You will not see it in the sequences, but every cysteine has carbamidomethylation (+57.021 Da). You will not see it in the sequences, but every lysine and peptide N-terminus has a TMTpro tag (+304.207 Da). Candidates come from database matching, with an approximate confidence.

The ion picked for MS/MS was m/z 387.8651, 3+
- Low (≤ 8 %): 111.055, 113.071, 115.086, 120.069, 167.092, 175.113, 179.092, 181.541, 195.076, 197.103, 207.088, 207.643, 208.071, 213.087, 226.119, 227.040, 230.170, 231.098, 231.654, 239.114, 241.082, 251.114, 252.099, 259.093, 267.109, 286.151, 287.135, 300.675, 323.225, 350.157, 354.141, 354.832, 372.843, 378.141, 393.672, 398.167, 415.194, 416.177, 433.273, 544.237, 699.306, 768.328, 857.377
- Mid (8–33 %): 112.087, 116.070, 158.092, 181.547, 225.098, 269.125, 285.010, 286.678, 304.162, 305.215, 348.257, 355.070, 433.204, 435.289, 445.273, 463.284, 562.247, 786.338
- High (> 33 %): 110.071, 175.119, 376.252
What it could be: {"ASHEEER": "99%"}
PTMs: only the fixed ones; Elemental formula: C41[13C]7H77N13[15N]2O18; Error: -1.0 ppm; Intensity explained: 76%; Backbone bonds with an ion: 6 of 6; Taxon: Mus musculus; Order taken from the database: none
Identified fragments: 110.071 -> imm H, 112.087 -> imm R-17, 158.092 -> y1-17, 175.119 -> y1, 197.103 -> internal-SH-28, 207.088 -> internal-SH-18, 225.098 -> internal-SH, 231.098 -> internal-EE-28, 239.114 -> internal-HE-28, 241.082 -> internal-EE-18, 259.093 -> internal-EE, 267.109 -> internal-HE, 286.151 -> y2-18, 287.135 -> y2-17, 300.675 -> b3(2+), 304.162 -> y2, 305.215 -> whole tag, 348.257 -> a1, 350.157 -> y5(2+), 354.141 -> internal-SHE, 376.252 -> b1, 393.672 -> y6(2+), 415.194 -> y3-18, 416.177 -> y3-17, 433.204 -> y3, 435.289 -> a2, 445.273 -> b2-18, 463.284 -> b2, 544.237 -> y4-18, 562.247 -> y4, 699.306 -> y5, 768.328 -> y6-18, 786.338 -> y6

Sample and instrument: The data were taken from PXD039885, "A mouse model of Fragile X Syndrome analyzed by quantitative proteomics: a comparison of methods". organism=Mus musculus. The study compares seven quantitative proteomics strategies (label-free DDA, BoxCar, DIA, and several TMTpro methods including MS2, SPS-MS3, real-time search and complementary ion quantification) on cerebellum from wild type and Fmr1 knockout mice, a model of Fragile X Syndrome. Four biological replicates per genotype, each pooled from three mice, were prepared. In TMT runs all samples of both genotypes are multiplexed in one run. Recorded for this sample: material: cerebellum; tmt mix: wild type and Fmr1 knockout. Digest: trypsin. How were the spectra acquired? On Orbitrap Eclipse, using HCD.